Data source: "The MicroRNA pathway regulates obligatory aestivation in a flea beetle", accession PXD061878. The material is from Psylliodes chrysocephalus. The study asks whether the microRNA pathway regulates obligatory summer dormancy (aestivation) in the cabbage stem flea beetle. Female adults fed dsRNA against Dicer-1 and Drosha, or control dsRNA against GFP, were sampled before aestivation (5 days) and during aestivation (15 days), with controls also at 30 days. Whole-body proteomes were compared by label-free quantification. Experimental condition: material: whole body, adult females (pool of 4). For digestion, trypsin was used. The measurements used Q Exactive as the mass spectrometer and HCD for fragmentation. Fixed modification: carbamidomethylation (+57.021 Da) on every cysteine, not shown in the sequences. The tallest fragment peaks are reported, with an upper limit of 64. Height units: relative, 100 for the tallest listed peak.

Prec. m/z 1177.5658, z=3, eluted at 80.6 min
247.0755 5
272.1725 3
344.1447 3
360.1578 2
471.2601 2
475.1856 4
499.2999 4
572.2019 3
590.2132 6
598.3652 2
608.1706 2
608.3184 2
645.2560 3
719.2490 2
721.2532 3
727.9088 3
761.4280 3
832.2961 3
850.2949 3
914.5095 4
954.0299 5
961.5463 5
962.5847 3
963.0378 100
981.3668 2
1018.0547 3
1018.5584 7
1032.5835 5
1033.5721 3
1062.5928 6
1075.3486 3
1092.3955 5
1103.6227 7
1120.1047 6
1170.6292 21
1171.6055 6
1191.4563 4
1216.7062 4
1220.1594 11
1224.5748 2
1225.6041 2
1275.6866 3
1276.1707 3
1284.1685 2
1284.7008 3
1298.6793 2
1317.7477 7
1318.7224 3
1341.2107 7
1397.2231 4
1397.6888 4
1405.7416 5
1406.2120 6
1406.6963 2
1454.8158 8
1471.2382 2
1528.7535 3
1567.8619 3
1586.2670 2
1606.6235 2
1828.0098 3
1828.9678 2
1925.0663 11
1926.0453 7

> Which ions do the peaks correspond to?
  247.0755 b2+
  272.1725 y2+
  344.1447 DID internal
  360.1578 b3+
  471.2601 PPYI internal
  475.1856 b4+
  499.2999 y5+
  572.2019 b5-H2O+
  590.2132 b5+
  598.3652 y6+
  608.3184 PPYIH internal
  721.2532 b6+
  727.9088 y14++
  761.4280 y7+
  832.2961 b7-H2O+
  850.2949 b7+
  914.5095 y17++
  954.0299 y18-H2O++
  961.5463 y9+
  963.0378 y18++
  1018.0547 y19-H2O++
  1018.5584 y19-NH3++
  1032.5835 y10+
  1062.5928 y20++
  1092.3955 b9+
  1103.6227 y11+
  1120.1047 y21++
  1170.6292 y22++
  1191.4563 b10+
  1216.7062 y12+
  1220.1594 y23++
  1275.6866 y24-NH3++
  1284.1685 y24++
  1317.7477 y13+
  1341.2107 y25++
  1397.2231 y26-NH3++
  1405.7416 y26++
  1454.8158 y14+
  1471.2382 y27++
  1528.7535 y28++
  1586.2670 y29++
  1606.6235 b14+
  1828.0098 y17+
  1925.0663 y18+

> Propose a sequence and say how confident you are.
- MDIDDMENQVTDAQPPYIHTLAASLYVGGLPR, firm

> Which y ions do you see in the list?
y2, y5, y6, y7, y9, y10, y11, y12, y13, y14, y17, y18, y20, y21, y22, y23, y24, y25, y26, y27, y28 and y29.